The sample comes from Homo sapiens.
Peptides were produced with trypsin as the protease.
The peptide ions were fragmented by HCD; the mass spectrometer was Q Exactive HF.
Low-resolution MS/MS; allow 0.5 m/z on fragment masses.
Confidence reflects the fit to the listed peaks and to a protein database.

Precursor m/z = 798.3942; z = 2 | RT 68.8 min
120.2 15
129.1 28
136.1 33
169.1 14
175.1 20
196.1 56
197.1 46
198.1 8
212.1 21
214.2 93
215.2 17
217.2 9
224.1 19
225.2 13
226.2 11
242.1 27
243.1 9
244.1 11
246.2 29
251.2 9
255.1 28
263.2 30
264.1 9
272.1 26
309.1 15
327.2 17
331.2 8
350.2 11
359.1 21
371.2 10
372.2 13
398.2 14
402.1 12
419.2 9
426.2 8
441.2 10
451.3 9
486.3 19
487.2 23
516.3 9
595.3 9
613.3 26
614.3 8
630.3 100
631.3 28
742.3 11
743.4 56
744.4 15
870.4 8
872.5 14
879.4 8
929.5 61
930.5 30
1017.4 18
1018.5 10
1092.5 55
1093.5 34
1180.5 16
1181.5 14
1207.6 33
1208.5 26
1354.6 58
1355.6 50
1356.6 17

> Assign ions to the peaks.
| m/z | ion |
|---|---|
| 175.1 | y1 |
| 272.1 | y2 |
| 419.2 | y3 |
| 630.3 | y5 |
| 743.4 | y6 |
| 872.5 | y7 |
| 929.5 | y8 |
| 1092.5 | y9 |
| 1207.6 | y10 |
| 1354.6 | y11 |
| 242.1 | b2 |
| 255.1 | y2-NH3 |
| 402.1 | y3-NH3 |
| 516.3 | y4-NH3 |
| 613.3 | y5-NH3 |
| 224.1 | b2-H2O |
| 371.2 | b3-H2O |
| 372.2 | b3-NH3 |
| 486.3 | b4-H2O |
| 487.2 | b4-NH3 |
| 214.2 | a2 |
| 120.2 | imm. F |
| 136.1 | imm. Y |
| 614.3 | y5-NH3 13C |
| 631.3 | y5 13C |
| 744.4 | y6 13C |
| 930.5 | y8 13C |
| 1093.5 | y9 13C |
| 1208.5 | y10 13C |
| 1355.6 | y11 13C |

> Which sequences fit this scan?
1. QIFDYGEIPNFPR (very strong)